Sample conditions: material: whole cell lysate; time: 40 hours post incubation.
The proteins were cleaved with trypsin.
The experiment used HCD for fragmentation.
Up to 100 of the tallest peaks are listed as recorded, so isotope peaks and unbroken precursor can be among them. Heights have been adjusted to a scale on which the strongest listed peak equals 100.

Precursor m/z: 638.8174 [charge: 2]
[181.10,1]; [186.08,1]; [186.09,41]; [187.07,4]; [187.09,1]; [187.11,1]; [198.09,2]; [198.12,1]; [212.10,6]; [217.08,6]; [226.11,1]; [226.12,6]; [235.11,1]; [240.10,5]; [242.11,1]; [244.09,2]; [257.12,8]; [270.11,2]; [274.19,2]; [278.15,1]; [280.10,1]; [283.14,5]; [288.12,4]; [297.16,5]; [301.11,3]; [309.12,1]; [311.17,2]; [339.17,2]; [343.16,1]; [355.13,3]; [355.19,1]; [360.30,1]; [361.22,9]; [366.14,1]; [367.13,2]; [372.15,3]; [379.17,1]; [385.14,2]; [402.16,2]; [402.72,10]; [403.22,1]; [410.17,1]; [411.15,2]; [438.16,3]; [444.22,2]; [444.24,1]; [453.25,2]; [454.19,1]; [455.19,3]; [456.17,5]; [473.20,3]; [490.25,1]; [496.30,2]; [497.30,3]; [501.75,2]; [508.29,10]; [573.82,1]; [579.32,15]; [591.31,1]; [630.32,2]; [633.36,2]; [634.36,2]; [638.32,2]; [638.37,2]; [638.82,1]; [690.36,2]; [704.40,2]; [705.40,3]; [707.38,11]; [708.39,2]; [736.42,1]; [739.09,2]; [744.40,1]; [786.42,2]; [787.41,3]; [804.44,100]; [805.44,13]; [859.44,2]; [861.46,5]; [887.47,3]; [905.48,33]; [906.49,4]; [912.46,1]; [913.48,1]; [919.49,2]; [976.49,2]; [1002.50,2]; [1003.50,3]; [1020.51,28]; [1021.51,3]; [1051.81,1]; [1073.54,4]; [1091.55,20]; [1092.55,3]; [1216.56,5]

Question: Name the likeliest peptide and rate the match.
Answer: ANADTPQAFSVR
Assignment confidence: almost certain, 99%
Lower-ranked matches: none

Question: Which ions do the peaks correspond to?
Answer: 186.09 b2 | 187.07 int. AD | 187.09 b2 isotope | 187.11 int. SV | 198.12 int. PQ-CO | 217.08 int. DT | 226.12 int. PQ | 235.11 int. FS | 240.10 b3-NH3 | 257.12 b3 | 270.11 int. ADT-H2O | 274.19 y2 | 288.12 int. ADT | 297.16 int. PQA | 301.11 int. NAD | 355.13 b4-NH3 | 361.22 y3 | 372.15 b4 | 402.16 int. NADT | 402.72 y7++ | 403.22 y7++ isotope | 444.22 int. PQAF | 444.24 y8-H2O++ | 453.25 y8++ | 455.19 b5-H2O | 456.17 b5-NH3 | 473.20 b5 | 501.75 y9-H2O++ | 508.29 y4 | 579.32 y5 | 690.36 y6-NH3 | 707.38 y6 | 708.39 y6 isotope | 786.42 y7-H2O | 787.41 y7-NH3 | 804.44 y7 | 805.44 y7 isotope | 887.47 y8-H2O | 905.48 y8 | 906.49 y8 isotope | 1002.50 y9-H2O | 1003.50 y9-H2O isotope | 1020.51 y9 | 1021.51 y9 isotope | 1073.54 y10-H2O | 1091.55 y10 | 1092.55 y10 isotope

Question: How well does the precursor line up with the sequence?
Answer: We calculate m/z 638.8177, so the error is -0.4 ppm.